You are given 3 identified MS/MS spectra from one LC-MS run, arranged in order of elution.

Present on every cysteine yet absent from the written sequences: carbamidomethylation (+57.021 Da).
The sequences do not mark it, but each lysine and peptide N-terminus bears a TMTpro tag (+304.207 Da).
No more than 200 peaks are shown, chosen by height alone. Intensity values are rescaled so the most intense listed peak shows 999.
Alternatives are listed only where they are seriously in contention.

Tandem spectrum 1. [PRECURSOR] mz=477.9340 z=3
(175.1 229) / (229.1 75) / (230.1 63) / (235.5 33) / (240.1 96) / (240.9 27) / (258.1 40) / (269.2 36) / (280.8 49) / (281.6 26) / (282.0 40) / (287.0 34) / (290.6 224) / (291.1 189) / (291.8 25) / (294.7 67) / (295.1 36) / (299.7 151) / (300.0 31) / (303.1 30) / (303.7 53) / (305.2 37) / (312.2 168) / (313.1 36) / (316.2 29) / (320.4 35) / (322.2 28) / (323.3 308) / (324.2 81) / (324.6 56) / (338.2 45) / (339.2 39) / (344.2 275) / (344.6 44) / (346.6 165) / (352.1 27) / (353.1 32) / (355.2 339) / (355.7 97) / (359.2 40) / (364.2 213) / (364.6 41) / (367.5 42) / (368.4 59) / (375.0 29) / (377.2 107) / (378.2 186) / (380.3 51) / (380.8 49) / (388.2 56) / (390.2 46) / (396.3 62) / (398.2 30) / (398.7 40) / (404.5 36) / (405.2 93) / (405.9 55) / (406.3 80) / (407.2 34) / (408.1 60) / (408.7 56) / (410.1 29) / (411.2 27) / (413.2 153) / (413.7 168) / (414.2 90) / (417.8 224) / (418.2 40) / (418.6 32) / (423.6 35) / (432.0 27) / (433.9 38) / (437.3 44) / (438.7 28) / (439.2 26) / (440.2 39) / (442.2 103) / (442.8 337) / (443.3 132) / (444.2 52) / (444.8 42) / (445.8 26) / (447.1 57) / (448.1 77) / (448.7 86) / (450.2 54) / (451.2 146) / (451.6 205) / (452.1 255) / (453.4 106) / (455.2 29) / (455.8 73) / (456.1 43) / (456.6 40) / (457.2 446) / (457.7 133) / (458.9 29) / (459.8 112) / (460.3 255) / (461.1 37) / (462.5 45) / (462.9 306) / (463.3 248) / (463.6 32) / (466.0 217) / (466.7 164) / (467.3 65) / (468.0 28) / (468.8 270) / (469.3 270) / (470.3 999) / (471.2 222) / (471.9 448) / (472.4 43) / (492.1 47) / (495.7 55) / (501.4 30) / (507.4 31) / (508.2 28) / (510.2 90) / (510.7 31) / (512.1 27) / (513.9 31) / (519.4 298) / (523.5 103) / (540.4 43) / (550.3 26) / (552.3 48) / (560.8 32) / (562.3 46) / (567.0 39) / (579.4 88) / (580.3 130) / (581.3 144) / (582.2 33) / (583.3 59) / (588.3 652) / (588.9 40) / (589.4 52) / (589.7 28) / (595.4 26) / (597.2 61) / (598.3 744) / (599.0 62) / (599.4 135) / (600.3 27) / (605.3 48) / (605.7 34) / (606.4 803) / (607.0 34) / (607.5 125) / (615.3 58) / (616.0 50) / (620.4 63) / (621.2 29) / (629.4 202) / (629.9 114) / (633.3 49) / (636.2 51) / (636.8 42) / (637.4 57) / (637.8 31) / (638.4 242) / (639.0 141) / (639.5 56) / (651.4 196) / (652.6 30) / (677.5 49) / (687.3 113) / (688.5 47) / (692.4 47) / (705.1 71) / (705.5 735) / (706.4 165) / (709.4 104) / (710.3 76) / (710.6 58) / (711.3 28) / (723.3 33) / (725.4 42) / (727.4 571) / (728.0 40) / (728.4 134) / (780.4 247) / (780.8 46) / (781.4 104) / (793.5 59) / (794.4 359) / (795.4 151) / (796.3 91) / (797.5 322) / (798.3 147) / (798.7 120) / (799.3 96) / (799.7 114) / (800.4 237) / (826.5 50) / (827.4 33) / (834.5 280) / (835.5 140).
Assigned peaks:
  175.1 y1
  312.2 y2
  413.2 y3
  470.3 y4
  598.3 y5
  299.7 y5^2
  727.4 y6
  364.2 y6^2
  413.7 y7^2
  457.2 y8^2
  519.4 b2
  606.4 b3
  705.5 b4
  834.5 b5
  417.8 b5^2
  629.4 b9^2
  588.3 b3-H2O
  378.2 a1
  471.9 precursor-H2O^3
  471.2 y4 iso1
  706.4 b4 iso1
  835.5 b5 iso1
Sequence: TLSVEQGTHR
ID confidence: 99%
Share of listed intensity explained: 36%
Source protein: Peptide chain release factor 2 (prfB, A0ABY3WTM0)

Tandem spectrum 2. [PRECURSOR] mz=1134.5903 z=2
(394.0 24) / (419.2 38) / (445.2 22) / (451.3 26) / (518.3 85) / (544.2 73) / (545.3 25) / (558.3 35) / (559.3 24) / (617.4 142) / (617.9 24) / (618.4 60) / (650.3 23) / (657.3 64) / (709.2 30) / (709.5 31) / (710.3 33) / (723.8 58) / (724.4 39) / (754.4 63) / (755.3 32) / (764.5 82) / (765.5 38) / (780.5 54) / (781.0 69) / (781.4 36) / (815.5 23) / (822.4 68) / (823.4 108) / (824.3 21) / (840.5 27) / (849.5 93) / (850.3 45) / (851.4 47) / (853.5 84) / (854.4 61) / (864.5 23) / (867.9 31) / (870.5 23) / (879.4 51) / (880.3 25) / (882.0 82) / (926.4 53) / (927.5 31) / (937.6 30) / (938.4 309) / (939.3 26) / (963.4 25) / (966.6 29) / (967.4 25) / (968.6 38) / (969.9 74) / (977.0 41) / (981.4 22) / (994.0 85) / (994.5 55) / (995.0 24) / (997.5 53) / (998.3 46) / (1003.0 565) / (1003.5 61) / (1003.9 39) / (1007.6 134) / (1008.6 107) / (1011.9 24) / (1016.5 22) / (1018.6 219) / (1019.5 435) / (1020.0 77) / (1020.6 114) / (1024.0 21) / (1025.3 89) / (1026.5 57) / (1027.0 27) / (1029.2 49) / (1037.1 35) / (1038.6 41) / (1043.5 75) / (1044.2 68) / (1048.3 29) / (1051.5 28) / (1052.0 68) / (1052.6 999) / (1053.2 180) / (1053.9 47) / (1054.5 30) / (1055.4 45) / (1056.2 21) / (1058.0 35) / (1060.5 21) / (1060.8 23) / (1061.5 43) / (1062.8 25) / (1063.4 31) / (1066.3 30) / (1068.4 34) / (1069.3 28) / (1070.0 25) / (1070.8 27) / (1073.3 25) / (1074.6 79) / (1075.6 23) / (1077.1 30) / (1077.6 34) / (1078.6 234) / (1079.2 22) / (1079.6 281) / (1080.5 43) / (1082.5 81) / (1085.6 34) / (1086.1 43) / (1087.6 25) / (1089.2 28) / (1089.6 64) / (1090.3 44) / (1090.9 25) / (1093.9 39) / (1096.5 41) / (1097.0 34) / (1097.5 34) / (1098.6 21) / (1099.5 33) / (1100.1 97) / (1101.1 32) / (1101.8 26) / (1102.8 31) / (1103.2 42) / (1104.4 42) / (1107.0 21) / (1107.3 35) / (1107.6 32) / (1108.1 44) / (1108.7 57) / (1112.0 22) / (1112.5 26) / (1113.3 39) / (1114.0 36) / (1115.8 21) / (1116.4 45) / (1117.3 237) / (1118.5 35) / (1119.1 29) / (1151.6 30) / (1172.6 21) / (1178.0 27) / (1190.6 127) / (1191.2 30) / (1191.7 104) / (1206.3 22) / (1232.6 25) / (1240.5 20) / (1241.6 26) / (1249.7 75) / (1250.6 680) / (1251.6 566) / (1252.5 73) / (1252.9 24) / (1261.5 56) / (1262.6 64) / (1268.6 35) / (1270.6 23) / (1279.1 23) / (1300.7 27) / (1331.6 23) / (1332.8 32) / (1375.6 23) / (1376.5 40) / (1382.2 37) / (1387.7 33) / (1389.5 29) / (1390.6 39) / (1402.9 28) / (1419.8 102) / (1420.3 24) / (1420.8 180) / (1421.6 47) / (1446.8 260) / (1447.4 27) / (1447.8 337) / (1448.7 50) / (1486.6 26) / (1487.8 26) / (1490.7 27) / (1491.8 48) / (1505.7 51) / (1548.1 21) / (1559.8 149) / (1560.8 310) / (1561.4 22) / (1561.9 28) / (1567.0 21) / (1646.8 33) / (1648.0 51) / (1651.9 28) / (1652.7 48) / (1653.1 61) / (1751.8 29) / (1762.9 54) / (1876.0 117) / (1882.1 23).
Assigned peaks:
  822.4 y7
  1018.6 y9
  1190.6 y11
  1651.9 y15
  419.2 b1
  518.3 b2
  617.4 b3
  764.5 b4
  879.4 b5
  1007.6 b6
  1078.6 b7
  1250.6 b9
  1446.8 b11
  1559.8 b12
  1646.8 b13
  1172.6 y11-H2O
  1061.5 b7-NH3
  1232.6 b9-H2O
  765.5 b4 iso1
  880.3 b5 iso1
  1008.6 b6 iso1
  1251.6 b9 iso1
Sequence: NVVFDQAGDPVLSDIEVF
ID confidence: 99%
Share of listed intensity explained: 23%
Source protein: Dipeptide-binding ABC transporter, periplasmic substrate-binding component (KY5_5211, A0A291QEU3)

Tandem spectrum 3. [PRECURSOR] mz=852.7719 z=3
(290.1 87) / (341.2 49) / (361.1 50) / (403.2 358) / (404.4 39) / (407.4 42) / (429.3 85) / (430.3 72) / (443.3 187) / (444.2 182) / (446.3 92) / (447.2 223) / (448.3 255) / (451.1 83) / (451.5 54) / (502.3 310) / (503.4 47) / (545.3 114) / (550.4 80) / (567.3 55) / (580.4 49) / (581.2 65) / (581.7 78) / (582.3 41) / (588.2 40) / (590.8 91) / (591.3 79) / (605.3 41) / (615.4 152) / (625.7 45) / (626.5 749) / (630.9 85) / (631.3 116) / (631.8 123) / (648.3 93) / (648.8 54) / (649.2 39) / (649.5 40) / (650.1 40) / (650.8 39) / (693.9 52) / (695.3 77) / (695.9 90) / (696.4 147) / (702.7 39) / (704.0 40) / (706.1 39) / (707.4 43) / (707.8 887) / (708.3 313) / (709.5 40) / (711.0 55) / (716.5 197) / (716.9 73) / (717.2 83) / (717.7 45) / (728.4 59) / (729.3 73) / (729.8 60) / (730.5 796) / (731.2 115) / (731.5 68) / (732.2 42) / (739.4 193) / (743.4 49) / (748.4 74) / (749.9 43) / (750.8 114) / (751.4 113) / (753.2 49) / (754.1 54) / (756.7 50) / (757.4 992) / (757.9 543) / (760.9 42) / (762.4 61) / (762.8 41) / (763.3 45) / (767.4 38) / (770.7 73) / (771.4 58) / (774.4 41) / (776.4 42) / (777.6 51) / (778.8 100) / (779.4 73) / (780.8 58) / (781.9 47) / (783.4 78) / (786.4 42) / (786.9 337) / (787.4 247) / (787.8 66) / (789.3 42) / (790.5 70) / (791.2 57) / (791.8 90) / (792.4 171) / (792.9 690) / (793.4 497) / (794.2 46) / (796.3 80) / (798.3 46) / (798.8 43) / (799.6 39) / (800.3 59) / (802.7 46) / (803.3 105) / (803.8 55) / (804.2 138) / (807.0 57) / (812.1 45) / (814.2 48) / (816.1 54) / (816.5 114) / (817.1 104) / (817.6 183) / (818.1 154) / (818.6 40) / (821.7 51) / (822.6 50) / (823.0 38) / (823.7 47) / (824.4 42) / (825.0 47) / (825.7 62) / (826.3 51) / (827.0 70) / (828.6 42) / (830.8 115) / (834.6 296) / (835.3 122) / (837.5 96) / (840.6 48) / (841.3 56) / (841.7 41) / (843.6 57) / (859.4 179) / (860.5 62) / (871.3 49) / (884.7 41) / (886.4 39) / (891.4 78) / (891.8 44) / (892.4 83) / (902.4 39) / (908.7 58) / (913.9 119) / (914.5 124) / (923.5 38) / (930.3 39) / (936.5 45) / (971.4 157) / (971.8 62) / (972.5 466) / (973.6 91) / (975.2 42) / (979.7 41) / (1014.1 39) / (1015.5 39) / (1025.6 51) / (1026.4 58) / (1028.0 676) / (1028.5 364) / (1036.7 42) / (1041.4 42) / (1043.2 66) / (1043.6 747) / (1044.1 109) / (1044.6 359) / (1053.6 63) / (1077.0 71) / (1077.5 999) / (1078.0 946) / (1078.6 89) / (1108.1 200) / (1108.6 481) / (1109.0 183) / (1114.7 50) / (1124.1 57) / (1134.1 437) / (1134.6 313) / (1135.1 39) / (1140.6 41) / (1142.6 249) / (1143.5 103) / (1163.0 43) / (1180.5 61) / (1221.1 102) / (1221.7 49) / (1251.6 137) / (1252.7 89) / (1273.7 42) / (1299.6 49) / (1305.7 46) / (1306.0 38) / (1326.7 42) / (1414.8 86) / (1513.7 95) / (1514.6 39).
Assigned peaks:
  290.1 y2
  403.2 y3
  502.3 y4
  615.4 y5
  730.5 y6
  859.4 y7
  972.5 y8
  1043.6 y9
  1142.6 y10
  1305.7 y11
  762.4 b4
  891.4 b5
  1180.5 b7
  1251.6 b8
  626.5 b8^2
  1414.8 b9
  707.8 b9^2
  1513.7 b10
  757.4 b10^2
  792.9 b11^2
  914.5 b13^2
  971.4 b14^2
  1028.0 b15^2
  1077.5 b16^2
  1134.1 b17^2
  631.3 b3-H2O
  550.4 a2
  404.4 y3 iso1
  503.4 y4 iso1
  860.5 y7 iso1
  973.6 y8 iso1
  1143.5 y10 iso1
  1252.7 b8 iso1
  1514.6 b10 iso1
Sequence: CLALECEAYVAIEDIVIDR
ID confidence: 90%
Share of listed intensity explained: 40%
Source protein: Uncharacterized protein (KY5_6404c, A0A291QIL1)

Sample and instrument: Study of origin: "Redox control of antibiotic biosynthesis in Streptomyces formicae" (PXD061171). The material is from Streptomyces formicae. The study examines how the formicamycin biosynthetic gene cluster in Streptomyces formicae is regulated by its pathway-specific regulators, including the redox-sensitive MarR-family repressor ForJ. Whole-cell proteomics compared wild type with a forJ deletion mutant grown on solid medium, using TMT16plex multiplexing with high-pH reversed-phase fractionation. Protease: trypsin. The instrument was Orbitrap Eclipse, and the fragmentation method was CID. Fragment masses are of low resolution, good to about 0.5 m/z.